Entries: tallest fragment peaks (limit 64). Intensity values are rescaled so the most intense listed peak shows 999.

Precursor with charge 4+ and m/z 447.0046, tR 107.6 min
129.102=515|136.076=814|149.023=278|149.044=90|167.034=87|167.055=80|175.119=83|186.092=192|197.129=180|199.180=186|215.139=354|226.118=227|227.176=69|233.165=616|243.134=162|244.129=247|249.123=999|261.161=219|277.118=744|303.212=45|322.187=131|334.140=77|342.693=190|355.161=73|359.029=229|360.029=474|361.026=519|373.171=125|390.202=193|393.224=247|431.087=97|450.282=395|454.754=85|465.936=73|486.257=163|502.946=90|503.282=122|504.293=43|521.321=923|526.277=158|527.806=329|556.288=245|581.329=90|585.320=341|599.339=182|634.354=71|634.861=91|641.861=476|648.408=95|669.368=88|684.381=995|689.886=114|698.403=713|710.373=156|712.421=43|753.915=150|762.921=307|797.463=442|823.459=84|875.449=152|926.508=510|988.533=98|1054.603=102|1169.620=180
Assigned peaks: internal-FE-CO 249.123 | y5 684.381 | y4 521.321 | Y immonium 136.076 | internal-FE 277.118 | y11²⁺ 698.403 | a2 233.165 | y1-H2O 129.102 | y7 926.508 | y10²⁺ 641.861 | y6 797.463 | y3 450.282 | internal-EL-CO 215.139 | y9²⁺ 585.320 | y8²⁺ 527.806 | y12²⁺ 762.921 | internal-DK 244.129 | b2 261.161 | b3 390.202 | y5²⁺ 342.693 | internal-LL-CO 199.180 | y9 1169.620 | b8-NH3²⁺ 486.257 | internal-EL 243.134 | y12-H2O²⁺ 753.915 | internal-DKE 373.171 | b4 503.282 | y11-NH3²⁺ 689.886 | y8 1054.603 | b8 988.533 | y7-H2O²⁺ 454.754 | y11³⁺ 465.936 | internal-DKE-H2O 355.161 | internal-LL 227.176 | y2 303.212 | y4-NH3 504.293
Top hit: LFELLDKEIYAFRK
Estimated confidence: 99%
Theoretical neutral mass: 1783.9873 Da
Explained intensity: 73%
Bonds covered: 11 of 13
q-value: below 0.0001
From protein: Uncharacterized protein (NEMVEDRAFT_v1g226879, A7S667)
Location: 747-760
Taxon: Nematostella vectensis
Observed mass: 1783.989 Da
Order not fixed by the main ion series: L1-F2, R13-K14

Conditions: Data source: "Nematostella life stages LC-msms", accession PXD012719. Sample origin: Nematostella vectensis. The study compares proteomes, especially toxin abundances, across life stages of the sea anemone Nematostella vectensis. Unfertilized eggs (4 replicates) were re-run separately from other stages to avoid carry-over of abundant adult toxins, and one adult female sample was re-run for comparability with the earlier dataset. Protease used: trypsin. Fragmentation was carried out by HCD, with Q Exactive as the instrument.